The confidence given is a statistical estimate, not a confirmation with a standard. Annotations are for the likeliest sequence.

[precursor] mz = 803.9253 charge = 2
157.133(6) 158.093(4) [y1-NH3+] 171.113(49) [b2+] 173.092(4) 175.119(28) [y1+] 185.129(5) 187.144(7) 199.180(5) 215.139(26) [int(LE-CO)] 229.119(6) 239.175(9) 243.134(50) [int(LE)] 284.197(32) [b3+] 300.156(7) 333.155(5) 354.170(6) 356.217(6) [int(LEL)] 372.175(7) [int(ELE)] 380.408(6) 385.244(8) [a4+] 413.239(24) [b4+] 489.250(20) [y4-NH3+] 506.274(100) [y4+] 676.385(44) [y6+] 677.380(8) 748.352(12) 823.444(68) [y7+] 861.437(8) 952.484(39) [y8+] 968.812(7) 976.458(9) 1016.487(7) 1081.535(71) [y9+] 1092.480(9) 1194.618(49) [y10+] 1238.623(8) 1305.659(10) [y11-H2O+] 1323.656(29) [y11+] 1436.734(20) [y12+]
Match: AVLELEEFGLPFSR
Assignment confidence: 0.99
Lower-ranked matches: none found
Mods: none
Precursor error: -2.6 ppm

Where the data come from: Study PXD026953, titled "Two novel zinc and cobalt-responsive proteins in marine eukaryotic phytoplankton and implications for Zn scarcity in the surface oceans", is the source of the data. Conditions of this sample: organism: Thalassiosira pseudonana; strain: CCMP1335; material: whole cells; treatment: cobalt added (no zinc); time: log phase; medium: EDTA-buffered trace metal seawater medium. Peptides were generated by digestion with trypsin. What were the spectra measured on? Q Exactive.